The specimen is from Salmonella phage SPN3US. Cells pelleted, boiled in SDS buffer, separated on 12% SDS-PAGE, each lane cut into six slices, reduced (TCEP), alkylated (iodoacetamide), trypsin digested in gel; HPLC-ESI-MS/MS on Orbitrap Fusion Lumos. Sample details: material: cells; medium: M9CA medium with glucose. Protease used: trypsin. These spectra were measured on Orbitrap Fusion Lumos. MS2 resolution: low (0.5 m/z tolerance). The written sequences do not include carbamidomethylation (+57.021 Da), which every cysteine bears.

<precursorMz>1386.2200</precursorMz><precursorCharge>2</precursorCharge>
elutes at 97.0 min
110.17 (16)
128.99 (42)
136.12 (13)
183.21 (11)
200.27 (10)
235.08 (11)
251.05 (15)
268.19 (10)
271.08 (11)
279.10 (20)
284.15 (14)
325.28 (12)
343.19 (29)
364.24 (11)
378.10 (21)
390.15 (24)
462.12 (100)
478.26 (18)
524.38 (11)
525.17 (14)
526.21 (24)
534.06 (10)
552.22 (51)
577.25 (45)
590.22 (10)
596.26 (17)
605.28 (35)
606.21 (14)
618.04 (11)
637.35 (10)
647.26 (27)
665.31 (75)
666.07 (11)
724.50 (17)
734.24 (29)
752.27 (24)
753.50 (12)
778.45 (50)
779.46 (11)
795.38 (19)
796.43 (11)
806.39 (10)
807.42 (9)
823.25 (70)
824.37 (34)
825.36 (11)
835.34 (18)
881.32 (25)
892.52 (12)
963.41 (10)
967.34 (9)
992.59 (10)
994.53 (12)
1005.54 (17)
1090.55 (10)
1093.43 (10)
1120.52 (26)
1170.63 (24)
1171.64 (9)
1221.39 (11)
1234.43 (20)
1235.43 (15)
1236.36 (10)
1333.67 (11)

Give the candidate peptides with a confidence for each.
STLLHLLGGLDTPTSGDVIFSGQPMSK
Chance of being right: 99%
Alternatives: none in contention

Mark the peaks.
{"128.99": "y1-H2O+", "284.15": "b3-H2O+", "462.12": "y4+", "552.22": "b5+", "590.22": "y5+", "637.35": "a6+", "647.26": "y6+ or b6-H2O+", "665.31": "b6+", "734.24": "y7+", "778.45": "b7+", "779.46": "b7+ 13C", "835.34": "b8+", "881.32": "y8+", "892.52": "b9+", "994.53": "y9+", "1005.54": "b10+", "1093.43": "y10+", "1120.52": "b11+"}

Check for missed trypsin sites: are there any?
It has none.

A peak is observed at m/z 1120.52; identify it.
m/z 1120.52, ion b11+, the first 11 residues (STLLHLLGGLD), charge 1+.

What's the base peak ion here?
The signal at m/z 462.12 corresponds to y4+, namely the last 4 residues (PMSK), charge 1+.

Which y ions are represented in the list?
y4, y5, y7, y8, y9 and y10.